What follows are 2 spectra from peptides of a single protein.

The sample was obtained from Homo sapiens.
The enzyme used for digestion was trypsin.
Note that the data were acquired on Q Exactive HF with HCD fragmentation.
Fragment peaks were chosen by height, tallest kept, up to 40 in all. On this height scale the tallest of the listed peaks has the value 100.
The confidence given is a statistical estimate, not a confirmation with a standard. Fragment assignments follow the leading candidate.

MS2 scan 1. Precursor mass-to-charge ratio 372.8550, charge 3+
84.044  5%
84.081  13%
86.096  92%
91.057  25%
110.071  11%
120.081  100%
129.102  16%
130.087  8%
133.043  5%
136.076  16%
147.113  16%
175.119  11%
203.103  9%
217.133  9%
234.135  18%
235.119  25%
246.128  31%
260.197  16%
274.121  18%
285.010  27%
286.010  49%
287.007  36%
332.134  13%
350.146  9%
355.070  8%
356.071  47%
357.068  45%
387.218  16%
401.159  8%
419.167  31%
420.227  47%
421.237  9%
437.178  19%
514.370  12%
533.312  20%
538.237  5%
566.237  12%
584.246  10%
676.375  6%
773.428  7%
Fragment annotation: y1 (147.113), y2 (260.197), y3 (420.227), y4 (533.312), b2 (235.119), b3 (350.146), b4 (437.178), b5 (584.246), y1-H2O (129.102), y1-NH3 (130.087), b3-H2O (332.134), b4-H2O (419.167), b5-H2O (566.237), internal IC[Carbamidomethyl]-CO (246.128), internal IC[Carbamidomethyl] (274.121), Imm-K-NH3 (84.081), Imm-L/I (86.096), Imm-H (110.071), Imm-F (120.081), Imm-C(cam) (133.043)
Best candidate: HPN[Deamidated]SFIC[Carbamidomethyl]LK [very strong, 99%]

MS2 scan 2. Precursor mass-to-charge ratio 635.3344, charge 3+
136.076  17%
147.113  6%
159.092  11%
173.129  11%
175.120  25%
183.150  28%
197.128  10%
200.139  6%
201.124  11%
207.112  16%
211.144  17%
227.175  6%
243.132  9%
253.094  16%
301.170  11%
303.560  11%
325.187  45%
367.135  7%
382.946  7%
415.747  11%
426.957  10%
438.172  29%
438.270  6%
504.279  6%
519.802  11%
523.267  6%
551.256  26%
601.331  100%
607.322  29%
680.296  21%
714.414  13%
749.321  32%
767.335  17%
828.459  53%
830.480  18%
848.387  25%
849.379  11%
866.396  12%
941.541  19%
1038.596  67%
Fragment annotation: y1 (175.120), y4 (504.279), y5 (601.331), y5++ (301.170), y6 (714.414), y7 (828.459), y8 (941.541), y9 (1038.596), y9++ (519.802), b2 (253.094), b3 (367.135), b4 (438.172), b5 (551.256), b6 (680.296), b7 (767.335), b8 (866.396), b7-H2O (749.321), b8-H2O (848.387), b8-NH3 (849.379), a5 (523.267), internal SL-CO (173.129), internal PL-CO (183.150), internal VP (197.128), internal SL (201.124), internal PL (211.144), internal LE (243.132), internal PLN (325.187), internal PLNL (438.270)
Best candidate: DHNALESVPLNLPESLR [very strong, 99%]

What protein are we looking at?
Mimecan (OGN, P20774).

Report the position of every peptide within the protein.
DHNALESVPLNLPESLR (221-237), HPNSFICLK (282-290).

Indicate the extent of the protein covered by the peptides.
The peptides cover 26 of the 298 residues, i.e. 9%.